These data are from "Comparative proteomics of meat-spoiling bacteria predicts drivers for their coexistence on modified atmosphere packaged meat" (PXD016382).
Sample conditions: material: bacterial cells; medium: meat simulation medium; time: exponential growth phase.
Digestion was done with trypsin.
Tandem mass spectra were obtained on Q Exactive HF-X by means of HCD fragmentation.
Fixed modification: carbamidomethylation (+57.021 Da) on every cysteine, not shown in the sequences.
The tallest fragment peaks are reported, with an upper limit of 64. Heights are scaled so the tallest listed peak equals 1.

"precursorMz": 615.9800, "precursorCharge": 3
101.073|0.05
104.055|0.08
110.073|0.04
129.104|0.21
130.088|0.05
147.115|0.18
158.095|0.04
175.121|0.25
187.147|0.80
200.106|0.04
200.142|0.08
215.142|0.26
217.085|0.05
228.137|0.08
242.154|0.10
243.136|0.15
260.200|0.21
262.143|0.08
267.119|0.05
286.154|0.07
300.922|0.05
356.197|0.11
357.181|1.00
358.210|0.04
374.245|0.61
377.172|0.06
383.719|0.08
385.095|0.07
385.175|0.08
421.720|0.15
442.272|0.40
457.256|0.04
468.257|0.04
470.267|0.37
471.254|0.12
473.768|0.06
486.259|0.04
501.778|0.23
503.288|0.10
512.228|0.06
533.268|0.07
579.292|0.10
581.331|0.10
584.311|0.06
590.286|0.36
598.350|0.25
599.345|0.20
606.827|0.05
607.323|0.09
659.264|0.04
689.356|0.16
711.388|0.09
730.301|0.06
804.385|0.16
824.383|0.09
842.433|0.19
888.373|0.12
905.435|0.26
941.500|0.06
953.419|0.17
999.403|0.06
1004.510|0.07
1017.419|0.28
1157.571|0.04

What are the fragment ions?
147.115: y1
262.143: y2
377.172: y3
533.268: y5
590.286: y6
689.356: y7
804.385: y8
905.435: y9
1004.510: y10
711.388: b7
356.197: b7++
842.433: b8
421.720: b8++
941.500: b9
471.254: b9++
1157.571: b11
579.292: b11++
129.104: y1-H2O
130.088: y1-NH3
104.055: M immonium
110.073: H immonium

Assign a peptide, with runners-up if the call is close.
1. KTTHTAAMVTDVGGVDDK (0.99)
Likely interfering peptide: TIEGTAM(+15.99)SMM(+15.99)K/2 at m/z 616.28, with b2 215.142, y4 512.228, y5 659.264, y6 730.301, y8 888.373, y9 1017.419